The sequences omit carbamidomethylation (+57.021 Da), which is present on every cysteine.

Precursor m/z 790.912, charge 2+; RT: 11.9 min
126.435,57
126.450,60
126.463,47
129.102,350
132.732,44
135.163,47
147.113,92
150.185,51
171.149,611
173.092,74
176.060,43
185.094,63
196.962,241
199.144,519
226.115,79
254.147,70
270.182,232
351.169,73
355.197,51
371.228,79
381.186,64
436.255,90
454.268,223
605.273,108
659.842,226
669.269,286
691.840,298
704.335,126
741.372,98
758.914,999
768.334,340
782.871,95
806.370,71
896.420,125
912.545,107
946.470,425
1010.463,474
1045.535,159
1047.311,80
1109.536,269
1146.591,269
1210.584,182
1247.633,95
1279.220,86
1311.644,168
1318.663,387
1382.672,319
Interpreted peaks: y1-18 (129.10) | y1 (147.11) | a2 (171.15) | int(AT) (173.09) | b2 (199.14) | b3 (270.18) | y3 (351.17) | b4 (371.23) | b5-18 (454.27) | y6-64 (605.27) | y13-64^2 (659.84) | y6 (669.27) | y13^2 (691.84) | y7-64 (704.34) | y14^2 (741.37) | precursor-64^2 (758.91) | y7 (768.33) | y8 (896.42) | b9 (912.55) | y9-64 (946.47) | y9 (1010.46) | y10 (1109.54) | y11-64 (1146.59) | y11 (1210.58) | y12-64 (1247.63) | y12 (1311.64) | y13 (1382.67)
Top hit: VVATTVNKVCASGM(+15.99)K
Estimated probability: 99%
Molecular formula: C65H117N19O22S2; Calculated monoisotopic mass: 1579.8062 Da; Explained intensity: 79%; Bond coverage: 11 of 14; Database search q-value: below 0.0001; Protein's organism: Sordaria macrospora

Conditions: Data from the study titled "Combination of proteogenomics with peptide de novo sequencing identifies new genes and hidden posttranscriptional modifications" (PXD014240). Sample: Sordaria macrospora. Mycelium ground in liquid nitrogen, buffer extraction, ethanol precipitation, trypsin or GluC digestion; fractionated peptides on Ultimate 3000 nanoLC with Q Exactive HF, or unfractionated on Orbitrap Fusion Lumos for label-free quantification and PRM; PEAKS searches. Sample conditions: strain: R19027 (wild type); genotype: wild type; genome: PRJNA391581; material: mycelium; time: 7 days; medium: BMM liquid medium; method: trypsin digestion, pH 8. Protein cleavage by trypsin.